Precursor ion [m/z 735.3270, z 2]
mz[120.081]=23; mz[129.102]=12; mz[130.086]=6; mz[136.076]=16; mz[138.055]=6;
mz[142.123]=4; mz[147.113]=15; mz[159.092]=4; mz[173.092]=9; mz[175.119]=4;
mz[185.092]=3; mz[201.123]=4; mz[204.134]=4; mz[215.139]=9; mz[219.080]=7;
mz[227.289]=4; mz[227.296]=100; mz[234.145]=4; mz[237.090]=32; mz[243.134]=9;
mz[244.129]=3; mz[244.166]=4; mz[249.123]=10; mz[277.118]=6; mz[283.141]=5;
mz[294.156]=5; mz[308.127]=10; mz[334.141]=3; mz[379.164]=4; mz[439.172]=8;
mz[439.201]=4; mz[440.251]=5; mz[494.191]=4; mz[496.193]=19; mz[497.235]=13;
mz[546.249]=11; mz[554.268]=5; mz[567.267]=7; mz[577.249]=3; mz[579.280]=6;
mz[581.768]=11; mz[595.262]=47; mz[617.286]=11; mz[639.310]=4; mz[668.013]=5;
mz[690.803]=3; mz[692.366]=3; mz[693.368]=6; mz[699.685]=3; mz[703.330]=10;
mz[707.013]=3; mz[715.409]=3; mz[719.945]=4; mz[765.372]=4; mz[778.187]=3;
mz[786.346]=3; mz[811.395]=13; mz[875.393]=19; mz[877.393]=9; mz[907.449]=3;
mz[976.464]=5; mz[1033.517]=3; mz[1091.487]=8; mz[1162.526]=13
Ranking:
1. DWHGVPGQVDAAM[Oxidation]A [99%]
Monoisotopic mass: 1468.6405 Da | Mass error: -0.7 ppm | Bonds covered: 9 of 13 | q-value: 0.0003 | Species: Homo sapiens
Annotation:
595.262 b5
237.090 y2
875.393 y9
496.193 b4
811.395 y9-CH4SO
1162.526 b11
497.235 internal-PGQVD
546.249 b10²⁺
581.768 b11²⁺
617.286 b12²⁺
308.127 y3
703.330 parent-CH4SO²⁺
877.393 b8
173.092 y2-CH4SO
1091.487 b10
439.172 b3
219.080 y2-H2O
567.267 a5
976.464 b9
283.141 internal-PGQ
294.156 internal-HGV
439.201 b8²⁺
159.092 immonium W
494.191 y5
379.164 y4
577.249 b5-H2O
244.129 y3-CH4SO
690.803 b13²⁺

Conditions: Sample: Homo sapiens. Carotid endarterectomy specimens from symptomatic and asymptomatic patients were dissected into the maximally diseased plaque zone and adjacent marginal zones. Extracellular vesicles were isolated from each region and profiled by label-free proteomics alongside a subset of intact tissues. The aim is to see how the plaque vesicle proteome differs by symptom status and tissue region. Cleaved with trypsin. MS instrument: Orbitrap Exploris 480 | fragmentation: HCD.